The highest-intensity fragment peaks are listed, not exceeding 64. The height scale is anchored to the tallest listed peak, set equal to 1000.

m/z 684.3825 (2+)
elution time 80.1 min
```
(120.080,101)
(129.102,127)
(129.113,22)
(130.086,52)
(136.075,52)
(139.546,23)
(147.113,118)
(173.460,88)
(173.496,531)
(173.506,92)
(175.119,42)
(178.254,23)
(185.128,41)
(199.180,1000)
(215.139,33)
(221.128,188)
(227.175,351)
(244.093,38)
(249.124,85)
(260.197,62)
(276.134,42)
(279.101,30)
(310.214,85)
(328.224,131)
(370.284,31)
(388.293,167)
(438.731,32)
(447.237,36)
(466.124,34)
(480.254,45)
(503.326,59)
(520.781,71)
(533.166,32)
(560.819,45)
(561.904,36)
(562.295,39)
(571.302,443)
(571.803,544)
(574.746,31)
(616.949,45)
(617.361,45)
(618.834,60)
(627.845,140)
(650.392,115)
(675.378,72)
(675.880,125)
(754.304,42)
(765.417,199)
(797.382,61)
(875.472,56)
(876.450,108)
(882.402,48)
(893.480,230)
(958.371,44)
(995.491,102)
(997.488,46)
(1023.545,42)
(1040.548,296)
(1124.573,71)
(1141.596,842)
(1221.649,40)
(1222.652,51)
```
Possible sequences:
1. IITFQDFDKLK (99%)
Precursor mass error: +0.6 ppm; Share of listed intensity explained: 79%; Backbone bonds with an ion: 10 of 10; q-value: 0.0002; Measured neutral mass: 1366.750 Da
Assignments:
  120.080 imm. F
  129.102 y1-H2O
  130.086 y1-NH3
  147.113 y1
  199.180 a2
  215.139 internal-IT
  221.128 internal-TF-CO
  227.175 b2
  244.093 internal-QD
  249.124 internal-TF
  260.197 y2
  276.134 internal-FQ
  310.214 b3-H2O
  328.224 b3
  370.284 y3-H2O
  388.293 y3
  438.731 y7-NH3++
  447.237 y7++
  503.326 y4
  520.781 y8++
  562.295 y9-H2O++
  571.302 y9++
  571.803 y9++ isotope
  618.834 y10-H2O++
  627.845 y10++
  650.392 y5
  675.378 p-H2O++
  675.880 p-NH3++
  765.417 y6
  875.472 y7-H2O
  876.450 y7-NH3
  893.480 y7
  1040.548 y8
  1124.573 y9-NH3
  1141.596 y9
  1221.649 b10
  1222.652 b10 isotope

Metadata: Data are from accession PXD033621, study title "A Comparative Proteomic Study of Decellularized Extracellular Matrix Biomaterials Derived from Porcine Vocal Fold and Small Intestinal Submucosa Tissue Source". Biological source: Sus scrofa. Protein cleavage by trypsin. MS used: Orbitrap Fusion.